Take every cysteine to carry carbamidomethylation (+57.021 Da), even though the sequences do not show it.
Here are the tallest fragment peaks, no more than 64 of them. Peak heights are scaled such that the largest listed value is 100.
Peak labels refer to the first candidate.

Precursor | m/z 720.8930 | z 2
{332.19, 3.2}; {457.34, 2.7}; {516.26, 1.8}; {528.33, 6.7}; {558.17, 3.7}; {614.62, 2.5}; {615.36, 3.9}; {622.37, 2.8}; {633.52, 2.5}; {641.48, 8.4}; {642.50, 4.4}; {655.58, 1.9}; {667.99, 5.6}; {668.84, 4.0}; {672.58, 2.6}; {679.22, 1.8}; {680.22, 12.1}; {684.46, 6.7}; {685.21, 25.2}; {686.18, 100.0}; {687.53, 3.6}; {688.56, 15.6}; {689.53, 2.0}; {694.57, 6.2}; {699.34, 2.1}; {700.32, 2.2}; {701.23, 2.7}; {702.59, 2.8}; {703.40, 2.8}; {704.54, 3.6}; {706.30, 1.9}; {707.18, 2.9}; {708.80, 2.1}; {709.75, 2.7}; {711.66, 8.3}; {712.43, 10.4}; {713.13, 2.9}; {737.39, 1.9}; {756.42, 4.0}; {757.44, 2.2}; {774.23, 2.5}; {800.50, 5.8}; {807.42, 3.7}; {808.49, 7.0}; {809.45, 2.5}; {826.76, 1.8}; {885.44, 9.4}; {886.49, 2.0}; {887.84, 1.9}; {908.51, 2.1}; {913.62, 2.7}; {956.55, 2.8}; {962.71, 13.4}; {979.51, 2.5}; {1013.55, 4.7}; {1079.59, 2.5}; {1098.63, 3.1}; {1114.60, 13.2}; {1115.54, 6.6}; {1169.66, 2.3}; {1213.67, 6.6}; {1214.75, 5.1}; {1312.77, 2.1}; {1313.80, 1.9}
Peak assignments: y4 457.34; y5 +A 528.33; y6 +I 641.48; y7 +D 756.42; y8 +E 885.44; y9 +Q 1013.55; y10 +T 1114.60; y11 +V 1213.67; y12 +V 1312.77; b7 800.50; b8 +I 913.62; b10 +AN 1098.63; b11 +A 1169.66; a9 956.55; precursor-H2O++ 711.66; y6 iso1 642.50; y7 iso1 757.44; y8 iso1 886.49; y10 iso1 1115.54; y11 iso1 1214.75; y12 iso1 1313.80
Top hit: KVVTQEDIANAPR
P(correct): 0.99
Modifications: none; Chemical formula: C61H105N19O21; Residues the ladder does not order: P12-R13

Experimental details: Sampled organism(s): Eubacterium limosum. Enzymatic digestion was performed using trypsin. Data acquired on Orbitrap Fusion. Low-resolution MS/MS; allow 0.5 m/z on fragment masses.